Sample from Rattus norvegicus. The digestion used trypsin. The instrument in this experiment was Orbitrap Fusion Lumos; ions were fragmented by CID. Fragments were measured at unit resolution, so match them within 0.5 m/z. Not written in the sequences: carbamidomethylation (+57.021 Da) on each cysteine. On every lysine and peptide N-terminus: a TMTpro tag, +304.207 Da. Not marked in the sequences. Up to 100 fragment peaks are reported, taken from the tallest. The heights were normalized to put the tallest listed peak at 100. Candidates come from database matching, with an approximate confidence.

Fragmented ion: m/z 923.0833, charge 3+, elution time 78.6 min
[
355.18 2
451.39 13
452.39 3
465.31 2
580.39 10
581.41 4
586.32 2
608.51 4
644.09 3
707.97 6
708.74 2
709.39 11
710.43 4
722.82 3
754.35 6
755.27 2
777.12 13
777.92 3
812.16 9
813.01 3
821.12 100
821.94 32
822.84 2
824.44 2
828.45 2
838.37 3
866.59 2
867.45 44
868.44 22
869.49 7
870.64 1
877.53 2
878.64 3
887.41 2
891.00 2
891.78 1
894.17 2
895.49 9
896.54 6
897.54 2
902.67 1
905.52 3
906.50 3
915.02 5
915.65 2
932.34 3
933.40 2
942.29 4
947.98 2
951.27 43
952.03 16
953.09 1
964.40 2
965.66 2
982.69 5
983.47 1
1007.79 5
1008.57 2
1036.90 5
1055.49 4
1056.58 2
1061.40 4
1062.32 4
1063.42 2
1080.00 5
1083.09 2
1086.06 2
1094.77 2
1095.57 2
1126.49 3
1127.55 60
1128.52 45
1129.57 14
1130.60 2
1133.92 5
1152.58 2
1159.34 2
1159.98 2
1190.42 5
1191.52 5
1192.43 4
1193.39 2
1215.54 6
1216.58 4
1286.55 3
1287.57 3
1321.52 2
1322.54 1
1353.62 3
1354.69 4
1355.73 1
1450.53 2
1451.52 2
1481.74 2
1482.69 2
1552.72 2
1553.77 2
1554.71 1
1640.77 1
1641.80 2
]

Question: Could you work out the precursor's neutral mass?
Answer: 2766.228 Da, where the mass equals 3 times (m/z − 1.00728).

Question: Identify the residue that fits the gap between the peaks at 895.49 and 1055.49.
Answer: Peak-to-peak difference 160.00; matches cysteine (C) with carbamidomethylation, residue mass 160.03.

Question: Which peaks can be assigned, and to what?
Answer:
m/z 451.39: y1 +K
m/z 580.39: y2 +E
m/z 709.39: y3 +E
m/z 895.49: y5 +GE
m/z 1055.49: y6 +C
m/z 1215.54: y7 +C
m/z 1286.55: y8 +A
m/z 707.97: y9²⁺ +Q
m/z 1640.77: y11 +PE
m/z 821.12: y11²⁺
m/z 951.27: y13²⁺ +PY
m/z 465.31: b1 +C
m/z 754.35: b3 +CE
m/z 867.45: b4 +L
m/z 1127.55: b6 +PY
m/z 1353.62: b8 +PE
m/z 1481.74: b9 +Q
m/z 1552.72: b10 +A
m/z 777.12: b10²⁺
m/z 812.16: y11-H2O²⁺
m/z 452.39: y1 iso1
m/z 581.41: y2 iso1
m/z 710.43: y3 iso1
m/z 755.27: b3 iso1
m/z 868.44: b4 iso1
m/z 896.54: y5 iso1
m/z 1056.58: y6 iso1
m/z 1128.52: b6 iso1
m/z 1216.58: y7 iso1
m/z 1553.77: b10 iso1

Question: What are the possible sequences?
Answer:
1. CCELPYPEQACCGEEEK (secure, 99%)

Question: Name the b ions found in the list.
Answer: b1, b3, b4, b6, b8, b9 and b10.